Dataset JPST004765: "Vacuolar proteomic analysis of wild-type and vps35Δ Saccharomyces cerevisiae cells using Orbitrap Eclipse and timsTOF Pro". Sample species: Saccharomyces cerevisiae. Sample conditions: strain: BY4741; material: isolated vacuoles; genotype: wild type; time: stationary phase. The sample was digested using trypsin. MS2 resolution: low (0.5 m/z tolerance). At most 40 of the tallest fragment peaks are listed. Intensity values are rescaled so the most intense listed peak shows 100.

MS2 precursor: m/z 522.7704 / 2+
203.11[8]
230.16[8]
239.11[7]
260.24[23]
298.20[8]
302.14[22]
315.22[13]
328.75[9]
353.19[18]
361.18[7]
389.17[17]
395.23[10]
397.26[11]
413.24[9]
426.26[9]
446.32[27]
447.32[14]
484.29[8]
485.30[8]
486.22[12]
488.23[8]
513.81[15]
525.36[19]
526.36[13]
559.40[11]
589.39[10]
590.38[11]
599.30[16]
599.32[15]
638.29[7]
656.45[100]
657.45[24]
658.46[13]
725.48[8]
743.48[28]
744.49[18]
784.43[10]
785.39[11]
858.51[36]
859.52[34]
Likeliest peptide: DADSPLWKL (prob. 99%)
Mods: none
Taxon: Saccharomyces cerevisiae
Observed mass: 1043.526 Da
Cleavage: one end was not made by the enzyme
Residues the ladder does not order: D1-A2, K8-L9
Fragment annotation: 260.24 is y2, 302.14 is b3, 328.75 is y5++, 361.18 is a4, 389.17 is b4, 446.32 is y3, 486.22 is b5, 513.81 is prec-H2O++, 559.40 is y4, 599.30 is b6, 656.45 is y5, 657.45 is y5 iso1, 725.48 is y6-H2O, 743.48 is y6, 785.39 is b7, 858.51 is y7